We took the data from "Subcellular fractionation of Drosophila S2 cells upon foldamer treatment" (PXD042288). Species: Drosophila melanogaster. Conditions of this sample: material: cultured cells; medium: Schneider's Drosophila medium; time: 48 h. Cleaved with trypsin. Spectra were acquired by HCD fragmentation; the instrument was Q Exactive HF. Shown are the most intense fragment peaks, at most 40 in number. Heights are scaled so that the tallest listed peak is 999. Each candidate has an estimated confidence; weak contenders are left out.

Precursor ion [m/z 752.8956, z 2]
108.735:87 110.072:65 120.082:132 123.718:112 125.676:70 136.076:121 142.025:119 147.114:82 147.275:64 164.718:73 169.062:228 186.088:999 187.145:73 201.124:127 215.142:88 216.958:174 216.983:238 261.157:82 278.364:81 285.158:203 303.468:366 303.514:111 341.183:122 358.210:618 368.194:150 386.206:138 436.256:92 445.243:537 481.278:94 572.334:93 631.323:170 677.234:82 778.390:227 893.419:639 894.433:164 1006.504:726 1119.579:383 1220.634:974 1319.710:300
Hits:
1) GQVTLIDFWSPNK, 0.99
PTMs: none
Bond coverage: 11 of 12
Protein: Trans-1,2-dihydrobenzene-1,2-diol dehydrogenase (Dmel\CG3609, Q9VQB4)
Organism: Drosophila melanogaster
Neutral mass: 1503.777 Da
Assignments:
b2: 186.09
y10: 1220.63
y8: 1006.50
y7: 893.42
y3: 358.21
y4: 445.24
y9: 1119.58
y11: 1319.71
b2-NH3: 169.06
y6: 778.39
b3: 285.16
y5: 631.32
b4-H2O: 368.19
b4: 386.21
imm. F: 120.08
int VT: 201.12
y3-NH3: 341.18
b5-H2O: 481.28
int TL: 215.14
y1: 147.11
y2: 261.16
int TL-CO: 187.15